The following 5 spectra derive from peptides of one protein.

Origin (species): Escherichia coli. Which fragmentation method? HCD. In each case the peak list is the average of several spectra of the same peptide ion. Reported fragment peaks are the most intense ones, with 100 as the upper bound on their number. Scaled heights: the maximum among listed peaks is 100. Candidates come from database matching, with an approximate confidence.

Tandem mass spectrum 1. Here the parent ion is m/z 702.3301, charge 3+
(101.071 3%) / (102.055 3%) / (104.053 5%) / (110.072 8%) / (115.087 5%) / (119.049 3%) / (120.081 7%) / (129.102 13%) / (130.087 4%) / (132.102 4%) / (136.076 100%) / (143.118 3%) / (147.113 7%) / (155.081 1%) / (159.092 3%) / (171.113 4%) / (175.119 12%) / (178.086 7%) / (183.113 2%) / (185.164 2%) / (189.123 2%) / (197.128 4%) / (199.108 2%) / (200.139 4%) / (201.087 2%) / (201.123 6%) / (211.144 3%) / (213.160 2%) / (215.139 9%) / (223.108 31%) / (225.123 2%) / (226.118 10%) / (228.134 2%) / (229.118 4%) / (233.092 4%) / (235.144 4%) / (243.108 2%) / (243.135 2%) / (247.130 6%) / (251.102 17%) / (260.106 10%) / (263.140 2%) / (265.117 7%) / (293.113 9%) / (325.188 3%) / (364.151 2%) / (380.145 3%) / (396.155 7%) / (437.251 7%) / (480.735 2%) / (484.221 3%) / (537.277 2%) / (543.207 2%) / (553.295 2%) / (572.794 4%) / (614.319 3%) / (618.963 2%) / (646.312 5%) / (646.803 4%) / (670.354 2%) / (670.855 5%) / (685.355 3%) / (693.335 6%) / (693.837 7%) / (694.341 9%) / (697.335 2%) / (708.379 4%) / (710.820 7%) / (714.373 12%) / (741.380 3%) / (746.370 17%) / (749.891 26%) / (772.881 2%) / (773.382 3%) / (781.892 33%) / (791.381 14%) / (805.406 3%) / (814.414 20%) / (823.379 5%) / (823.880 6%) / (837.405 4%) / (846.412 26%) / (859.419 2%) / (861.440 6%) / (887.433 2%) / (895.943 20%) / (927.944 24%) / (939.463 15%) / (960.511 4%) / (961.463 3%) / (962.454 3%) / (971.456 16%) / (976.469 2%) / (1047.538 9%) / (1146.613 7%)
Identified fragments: 175.119 y1, 437.251 y3, 708.379 y5, 480.735 y7²⁺, 537.277 y8²⁺, 572.794 y9²⁺, 646.312 y10²⁺, 746.370 y12²⁺, 781.892 y13²⁺, 846.412 y14²⁺, 927.944 y15²⁺, 618.963 y15³⁺, 971.456 y16²⁺, 251.102 b2, 543.207 b4, 614.319 y10-CH4SO²⁺, 694.341 y11-NH3²⁺, 714.373 y12-CH4SO²⁺, 749.891 y13-CH4SO²⁺, 772.881 y13-H2O²⁺, 773.382 y13-NH3²⁺, 814.414 y14-CH4SO²⁺, 837.405 y14-H2O²⁺, 895.943 y15-CH4SO²⁺, 939.463 y16-CH4SO²⁺, 962.454 y16-H2O²⁺, 233.092 b2-H2O, 396.155 b3-H2O, 223.108 a2, 183.113 int(SL-H2O), 201.087 int(EA), 201.123 int(SL), 235.144 int(VY-CO), 263.140 int(VY), 265.117 int(YE-CO), 293.113 int(YE), 364.151 int(YEA), 380.145 int(SYE), 102.055 imm E, 104.053 imm M, 110.072 imm H, 136.076 imm Y, 646.803 y10²⁺+i
Candidate: YSYEASLM[Oxidation]ALHDRDVYR (confident, 99%)

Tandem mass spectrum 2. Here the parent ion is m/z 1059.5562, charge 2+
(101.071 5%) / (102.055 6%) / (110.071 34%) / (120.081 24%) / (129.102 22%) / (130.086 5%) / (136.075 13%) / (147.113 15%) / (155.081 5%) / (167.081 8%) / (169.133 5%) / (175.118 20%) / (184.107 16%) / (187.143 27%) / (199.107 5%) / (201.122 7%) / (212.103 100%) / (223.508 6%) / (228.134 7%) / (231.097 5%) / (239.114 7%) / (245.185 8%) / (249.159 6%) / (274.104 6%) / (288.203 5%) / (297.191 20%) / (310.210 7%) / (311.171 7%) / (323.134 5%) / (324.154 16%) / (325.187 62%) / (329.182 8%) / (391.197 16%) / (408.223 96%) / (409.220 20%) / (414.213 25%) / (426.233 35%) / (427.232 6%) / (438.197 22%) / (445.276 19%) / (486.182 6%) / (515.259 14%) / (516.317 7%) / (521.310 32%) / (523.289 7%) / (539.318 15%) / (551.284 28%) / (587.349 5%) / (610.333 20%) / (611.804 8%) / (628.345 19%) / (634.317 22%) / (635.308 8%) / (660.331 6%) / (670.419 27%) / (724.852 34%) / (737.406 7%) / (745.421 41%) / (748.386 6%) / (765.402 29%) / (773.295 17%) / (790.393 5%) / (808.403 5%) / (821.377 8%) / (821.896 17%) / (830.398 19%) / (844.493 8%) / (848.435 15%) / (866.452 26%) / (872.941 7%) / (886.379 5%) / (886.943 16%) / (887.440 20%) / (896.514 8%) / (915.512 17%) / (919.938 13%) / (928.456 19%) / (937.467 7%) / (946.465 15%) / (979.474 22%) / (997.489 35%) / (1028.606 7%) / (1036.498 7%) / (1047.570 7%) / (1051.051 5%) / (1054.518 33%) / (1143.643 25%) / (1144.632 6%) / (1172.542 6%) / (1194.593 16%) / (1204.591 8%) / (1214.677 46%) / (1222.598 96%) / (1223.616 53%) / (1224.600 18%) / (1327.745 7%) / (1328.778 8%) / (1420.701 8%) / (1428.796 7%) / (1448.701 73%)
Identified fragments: 245.185 y2, 670.419 y6, 896.514 y8, 414.213 b3, 515.259 b4, 628.345 b5, 765.402 b6, 866.452 b7, 997.489 b8, 1054.518 b9, 1222.598 b11, 611.804 b11²⁺, 660.331 b12²⁺, 1448.701 b13, 724.852 b13²⁺, 830.398 b15²⁺, 886.943 b16²⁺, 937.467 b17²⁺, 1047.570 y10-NH3, 610.333 b5-H2O, 848.435 b7-H2O, 979.474 b8-H2O, 1036.498 b9-H2O, 1204.591 b11-H2O, 821.896 b15-NH3²⁺, 928.456 b17-H2O²⁺, 249.159 a2, 737.406 a6, 1194.593 a11, 1420.701 a13, 1051.051 prec-NH3²⁺, 311.171 int(NLT-H2O), 324.154 int(PEP), 325.187 int(PNL), 329.182 int(NLT), 426.233 int(PNLT), 438.197 int(PEPN), 539.318 int(PNLTI), 551.284 int(PEPNL), 102.055 imm E, 110.071 imm H, 136.075 imm Y, 427.232 int(PNLT)+i, 887.440 b16²⁺+i, 1223.616 b11+i, 1224.600 b11+2i
Candidate: YLHTLHTMGPAPEPNLTIL (confident, 99%)

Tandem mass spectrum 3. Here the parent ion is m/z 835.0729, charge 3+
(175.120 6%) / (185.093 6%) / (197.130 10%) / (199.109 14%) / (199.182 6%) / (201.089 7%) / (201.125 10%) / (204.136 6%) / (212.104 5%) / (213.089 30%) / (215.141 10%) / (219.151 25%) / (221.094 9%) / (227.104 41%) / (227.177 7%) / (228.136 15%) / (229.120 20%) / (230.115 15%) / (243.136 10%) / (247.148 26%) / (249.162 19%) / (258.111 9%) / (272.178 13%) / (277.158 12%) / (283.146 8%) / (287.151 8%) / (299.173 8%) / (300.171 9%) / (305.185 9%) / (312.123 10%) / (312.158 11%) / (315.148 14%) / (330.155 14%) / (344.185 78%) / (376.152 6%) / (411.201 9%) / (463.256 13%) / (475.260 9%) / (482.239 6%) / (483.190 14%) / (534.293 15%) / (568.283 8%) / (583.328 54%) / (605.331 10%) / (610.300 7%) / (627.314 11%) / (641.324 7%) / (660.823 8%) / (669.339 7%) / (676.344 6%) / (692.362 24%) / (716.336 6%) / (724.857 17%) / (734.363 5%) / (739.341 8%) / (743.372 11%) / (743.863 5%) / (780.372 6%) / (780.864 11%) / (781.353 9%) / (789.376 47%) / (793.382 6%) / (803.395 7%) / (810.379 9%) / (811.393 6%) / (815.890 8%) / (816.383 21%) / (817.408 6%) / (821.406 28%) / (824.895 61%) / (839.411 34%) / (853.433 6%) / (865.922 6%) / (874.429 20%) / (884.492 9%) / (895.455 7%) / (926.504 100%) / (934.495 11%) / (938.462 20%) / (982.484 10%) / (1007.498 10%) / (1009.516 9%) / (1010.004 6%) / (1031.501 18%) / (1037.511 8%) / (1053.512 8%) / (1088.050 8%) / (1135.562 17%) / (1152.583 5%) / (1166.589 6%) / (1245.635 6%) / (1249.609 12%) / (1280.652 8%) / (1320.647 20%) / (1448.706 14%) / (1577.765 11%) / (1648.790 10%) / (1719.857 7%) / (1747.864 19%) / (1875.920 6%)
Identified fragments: 221.094 b2, 483.190 b4, 839.411 b7, 1007.498 b9, 1135.562 b10, 568.283 b10²⁺, 1249.609 b11, 1320.647 b12, 660.823 b12²⁺, 1448.706 b13, 724.857 b13²⁺, 1577.765 b14, 789.376 b14²⁺, 1648.790 b15, 824.895 b15²⁺, 1747.864 b16, 874.429 b16²⁺, 1875.920 b17, 938.462 b17²⁺, 1031.501 b18²⁺, 1088.050 b19²⁺, 610.300 y4-H2O, 1037.511 y8-H2O, 821.406 b7-H2O, 411.201 b7-H2O²⁺, 716.336 b13-NH3²⁺, 780.372 b14-H2O²⁺, 780.864 b14-NH3²⁺, 815.890 b15-H2O²⁺, 816.383 b15-NH3²⁺, 865.922 b16-NH3²⁺, 1719.857 a16, 201.089 int(EA), 201.125 int(IS), 228.136 int(VQ), 229.120 int(DI), 230.115 int(QE-CO), 249.162 int(LY-CO), 258.111 int(QE), 272.178 int(WL-CO), 277.158 int(LY), 287.151 int(QW-CO), 299.173 int(AVQ), 300.171 int(WL), 315.148 int(QW), 482.239 int(PAQNA), 781.353 b14-NH3²⁺+i
Candidate: YGFDISRPAQNAQEAVQWLYF (confident, 99%)

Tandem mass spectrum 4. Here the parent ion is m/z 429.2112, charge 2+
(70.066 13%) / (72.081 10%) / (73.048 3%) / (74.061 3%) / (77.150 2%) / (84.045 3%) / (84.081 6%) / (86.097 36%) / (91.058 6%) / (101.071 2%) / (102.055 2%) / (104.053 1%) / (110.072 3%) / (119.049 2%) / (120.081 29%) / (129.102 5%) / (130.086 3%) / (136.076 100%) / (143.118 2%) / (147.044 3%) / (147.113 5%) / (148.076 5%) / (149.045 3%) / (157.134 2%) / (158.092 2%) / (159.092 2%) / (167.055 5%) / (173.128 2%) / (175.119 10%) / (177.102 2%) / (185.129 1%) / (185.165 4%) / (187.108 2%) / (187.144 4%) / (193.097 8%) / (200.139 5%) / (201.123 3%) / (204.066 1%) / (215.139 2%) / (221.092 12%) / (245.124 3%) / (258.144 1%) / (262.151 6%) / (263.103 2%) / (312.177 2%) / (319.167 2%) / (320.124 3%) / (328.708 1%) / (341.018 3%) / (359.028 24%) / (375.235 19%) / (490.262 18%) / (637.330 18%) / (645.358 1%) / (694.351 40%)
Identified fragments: 175.119 y1, 262.151 y2, 375.235 y3, 490.262 y4, 637.330 y5, 319.167 y5²⁺, 694.351 y6, 221.092 b2, 158.092 y1-NH3, 245.124 y2-NH3, 193.097 a2, 173.128 int(IS-CO), 201.123 int(IS), 263.103 int(FD), 320.124 int(GFD), 86.097 imm L/I, 120.081 imm F, 136.076 imm Y
Candidate: YGFDISR (confident, 99%)

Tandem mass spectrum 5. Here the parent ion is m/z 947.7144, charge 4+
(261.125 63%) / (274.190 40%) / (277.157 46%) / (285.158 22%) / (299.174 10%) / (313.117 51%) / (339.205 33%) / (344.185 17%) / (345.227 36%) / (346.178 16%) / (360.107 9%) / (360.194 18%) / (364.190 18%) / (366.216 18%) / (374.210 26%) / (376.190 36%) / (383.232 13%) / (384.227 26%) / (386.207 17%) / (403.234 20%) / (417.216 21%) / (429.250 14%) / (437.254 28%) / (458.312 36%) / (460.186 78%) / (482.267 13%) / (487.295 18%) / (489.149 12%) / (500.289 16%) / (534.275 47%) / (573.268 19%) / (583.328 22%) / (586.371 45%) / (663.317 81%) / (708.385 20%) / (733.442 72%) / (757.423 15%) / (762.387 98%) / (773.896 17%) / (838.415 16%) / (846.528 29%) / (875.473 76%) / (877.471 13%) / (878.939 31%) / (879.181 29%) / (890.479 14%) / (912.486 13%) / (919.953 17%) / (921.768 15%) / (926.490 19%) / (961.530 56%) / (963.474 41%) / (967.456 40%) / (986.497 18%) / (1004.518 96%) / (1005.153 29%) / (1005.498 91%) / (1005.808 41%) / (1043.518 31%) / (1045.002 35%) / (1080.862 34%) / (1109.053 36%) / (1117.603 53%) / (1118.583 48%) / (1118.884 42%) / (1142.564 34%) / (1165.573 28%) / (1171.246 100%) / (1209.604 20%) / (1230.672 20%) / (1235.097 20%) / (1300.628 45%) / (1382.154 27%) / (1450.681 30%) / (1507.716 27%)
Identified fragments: 437.254 y3, 708.385 y5, 773.896 y13²⁺, 838.415 y14²⁺, 919.953 y15²⁺, 963.474 y16²⁺, 1045.002 y17²⁺, 1109.053 y18²⁺, 1235.097 y20²⁺, 1300.628 y21²⁺, 1382.154 y22²⁺, 921.768 y22³⁺, 1450.681 y23²⁺, 967.456 y23³⁺, 1005.153 y24³⁺, 1080.862 y26³⁺, 1171.246 y29³⁺, 277.157 b2, 364.190 b3, 534.275 y4-H2O, 346.178 b3-H2O, 417.216 b4-H2O, 757.423 b7-H2O, 299.174 int(ALN), 386.207 int(SALN), 1005.498 y24³⁺+i
Candidate: YISALNIIHYMHDKYSYEASLMALHDRDVYR (confident, 99%)

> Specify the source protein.
PFL-like enzyme TdcE (tdcE, P42632).

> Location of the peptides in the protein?
YGFDISR (245-251), YGFDISRPAQNAQEAVQWLYF (245-265), YLHTLHTMGPAPEPNLTIL (361-379), YISALNIIHYMHDKYSYEASLMALHDRDVYR (495-525), YSYEASLMALHDRDVYR (509-525).

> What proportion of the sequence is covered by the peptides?
9% of the protein: 71 of 764 residues.